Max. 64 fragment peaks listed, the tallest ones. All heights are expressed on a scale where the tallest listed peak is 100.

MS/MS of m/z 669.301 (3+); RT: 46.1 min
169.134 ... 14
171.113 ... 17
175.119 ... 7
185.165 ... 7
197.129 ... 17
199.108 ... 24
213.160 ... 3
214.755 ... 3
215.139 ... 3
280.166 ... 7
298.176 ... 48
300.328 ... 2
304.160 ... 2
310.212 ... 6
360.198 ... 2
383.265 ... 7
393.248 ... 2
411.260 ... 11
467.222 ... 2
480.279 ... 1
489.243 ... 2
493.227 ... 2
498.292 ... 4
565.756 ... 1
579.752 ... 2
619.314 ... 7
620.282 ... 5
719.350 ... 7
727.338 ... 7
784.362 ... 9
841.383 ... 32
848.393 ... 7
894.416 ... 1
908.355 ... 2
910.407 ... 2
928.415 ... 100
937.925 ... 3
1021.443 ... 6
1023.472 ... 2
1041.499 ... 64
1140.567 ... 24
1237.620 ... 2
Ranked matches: {"MSDMDRTAIHEVMEQGR": 0.90}
Modifications: none | Chemical formula: C79H132N26O29S3 | Calculated monoisotopic mass: 2004.8816 Da | Intensity explained: 10% | Bond coverage: 10 of 16 | Species: Mus musculus
Marked peaks:
- y1, 175.119
- y3, 360.198
- y4, 489.243
- y8 2+, 493.227
- b10 2+, 579.752
- y5, 620.282
- y6, 719.350
- y7, 848.393
- y15 2+, 894.416
- b8, 908.355
- y16 2+, 937.925
- b9, 1021.443

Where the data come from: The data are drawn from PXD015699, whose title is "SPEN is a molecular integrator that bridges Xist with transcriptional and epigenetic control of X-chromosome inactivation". Sample species: Mus musculus. Proteolytic enzyme: trypsin. Fragment spectra were generated by HCD and measured on Q Exactive HF-X.